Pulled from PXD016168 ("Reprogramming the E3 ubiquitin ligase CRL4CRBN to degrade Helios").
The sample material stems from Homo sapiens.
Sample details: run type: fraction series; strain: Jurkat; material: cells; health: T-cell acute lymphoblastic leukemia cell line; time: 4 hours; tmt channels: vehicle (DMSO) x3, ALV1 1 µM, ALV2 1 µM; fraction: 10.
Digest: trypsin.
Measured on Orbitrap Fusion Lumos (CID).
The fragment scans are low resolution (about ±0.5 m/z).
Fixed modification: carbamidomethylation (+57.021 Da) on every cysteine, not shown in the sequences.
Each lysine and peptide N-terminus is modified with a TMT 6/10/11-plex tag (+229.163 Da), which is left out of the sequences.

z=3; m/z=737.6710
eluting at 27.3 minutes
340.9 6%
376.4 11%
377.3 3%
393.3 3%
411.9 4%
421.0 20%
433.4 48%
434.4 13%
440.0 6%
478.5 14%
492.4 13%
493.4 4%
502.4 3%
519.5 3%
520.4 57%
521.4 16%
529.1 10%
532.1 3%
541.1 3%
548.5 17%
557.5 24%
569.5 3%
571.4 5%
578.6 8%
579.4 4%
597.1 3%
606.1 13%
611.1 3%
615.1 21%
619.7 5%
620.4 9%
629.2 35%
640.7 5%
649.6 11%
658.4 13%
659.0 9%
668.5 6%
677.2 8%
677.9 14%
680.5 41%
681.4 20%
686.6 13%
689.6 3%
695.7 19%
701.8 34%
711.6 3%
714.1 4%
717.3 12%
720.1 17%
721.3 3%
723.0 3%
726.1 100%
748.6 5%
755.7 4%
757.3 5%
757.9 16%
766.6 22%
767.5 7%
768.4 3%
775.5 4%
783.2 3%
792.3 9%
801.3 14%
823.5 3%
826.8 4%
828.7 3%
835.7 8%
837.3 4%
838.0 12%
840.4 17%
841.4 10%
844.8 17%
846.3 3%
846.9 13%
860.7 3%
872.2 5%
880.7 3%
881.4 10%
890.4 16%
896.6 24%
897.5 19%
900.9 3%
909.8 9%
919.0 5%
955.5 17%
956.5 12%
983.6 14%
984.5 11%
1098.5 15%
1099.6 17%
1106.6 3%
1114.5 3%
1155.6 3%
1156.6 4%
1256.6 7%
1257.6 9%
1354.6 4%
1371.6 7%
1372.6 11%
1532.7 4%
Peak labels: {"y(3)+": 520.4, "y(2)+": 433.4, "y(4)+ or b(4)+": 680.5, "b(10)++": 629.2, "y(8)++": 557.5, "b(6)+": 896.6, "y(12)++ or b(12)++": 766.6, "y(9)++": 615.1, "y(5)++": 421.0, "y(6)+": 955.5, "y(5)+": 840.4, "y(3)+ isotope": 521.4, "b(8)+": 1098.5, "b(7)+": 983.6, "y(6)++": 478.5, "b(2)+": 492.4, "y(10)++": 658.4, "y(2)+ isotope": 434.4, "b(11)++": 686.6, "y(6)+ isotope": 956.5, "y(1)+": 376.4, "b(7)+ isotope": 984.5, "y(5)+ isotope": 841.4, "y(7)++": 529.1, "b(9)++": 578.6, "b(10)+": 1256.6, "b(11)+": 1371.6, "b(2)+ isotope": 493.4, "b(9)+": 1155.6, "y(3)-H2O+": 502.4, "y(11)++": 723.0, "b(9)-H2O++": 569.5, "b(1)+": 393.3, "y(1)+ isotope": 377.3}
Best hit: YVSTSESDGTDCCSGK
Assignment confidence: 0.99
PTMs: only the fixed ones
Elemental formula: C83[13C]8H145N21[15N]2O36S2
Calculated monoisotopic mass: 2209.9873 Da
Matched intensity: 47%
Protein match: cGMP-inhibited 3',5'-cyclic phosphodiesterase 3B (PDE3B, Q13370)
Position in protein: 586-601
Organism: Homo sapiens
Precursor neutral mass: 2209.991 Da